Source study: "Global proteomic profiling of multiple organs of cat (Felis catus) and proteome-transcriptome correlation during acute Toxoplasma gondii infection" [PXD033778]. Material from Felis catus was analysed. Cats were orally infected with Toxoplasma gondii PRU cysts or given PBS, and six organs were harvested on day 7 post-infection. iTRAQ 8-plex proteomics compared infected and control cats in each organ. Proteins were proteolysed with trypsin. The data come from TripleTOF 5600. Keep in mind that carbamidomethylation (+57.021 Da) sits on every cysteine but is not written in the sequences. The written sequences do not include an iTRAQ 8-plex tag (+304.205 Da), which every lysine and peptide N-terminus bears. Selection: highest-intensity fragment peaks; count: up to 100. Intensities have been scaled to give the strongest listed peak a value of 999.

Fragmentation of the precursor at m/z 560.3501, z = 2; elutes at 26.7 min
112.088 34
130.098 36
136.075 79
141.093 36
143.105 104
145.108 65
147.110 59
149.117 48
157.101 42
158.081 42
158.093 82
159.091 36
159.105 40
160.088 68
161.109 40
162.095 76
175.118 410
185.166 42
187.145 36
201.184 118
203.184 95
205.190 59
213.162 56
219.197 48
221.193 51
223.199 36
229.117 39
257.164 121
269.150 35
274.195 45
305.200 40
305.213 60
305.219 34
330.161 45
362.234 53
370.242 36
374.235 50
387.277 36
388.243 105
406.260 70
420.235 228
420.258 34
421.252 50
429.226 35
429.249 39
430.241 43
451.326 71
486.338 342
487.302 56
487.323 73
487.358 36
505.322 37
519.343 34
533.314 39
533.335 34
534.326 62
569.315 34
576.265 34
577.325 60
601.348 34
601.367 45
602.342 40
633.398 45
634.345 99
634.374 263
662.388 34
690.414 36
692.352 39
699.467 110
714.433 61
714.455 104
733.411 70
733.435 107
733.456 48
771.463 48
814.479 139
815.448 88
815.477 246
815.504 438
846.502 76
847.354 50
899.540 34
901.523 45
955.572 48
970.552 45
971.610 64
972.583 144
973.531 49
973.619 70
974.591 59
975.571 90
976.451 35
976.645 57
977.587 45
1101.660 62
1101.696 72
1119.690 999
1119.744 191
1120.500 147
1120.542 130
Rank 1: TIDVIVR - 0.98
Mods: only the fixed ones
Formula: C43[13C]7H90N13[15N]O14
Calculated monoisotopic mass: 1118.6966 Da
Precursor error: -9.8 ppm
Share of listed intensity explained: 20%
Backbone bonds with an ion: 5 of 6
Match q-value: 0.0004
Protein: Microtubule actin crosslinking factor 1 (MACF1, A0ABI8AGN4)
Species: Felis catus
Observed mass: 1118.686 Da
Residues whose order the peaks leave open: I5-V6
Explained peaks: R-NH3 immonium = 112.088; y1-NH3 = 158.093; y1 = 175.118; y2-NH3 = 257.164; whole tag = 305.213; y3-NH3 = 370.242; y3 = 387.277; b1 = 406.260; y4 = 486.338; b2 = 519.343; y5 = 601.367; b3 = 634.374; y6 = 714.455; b4 = 733.435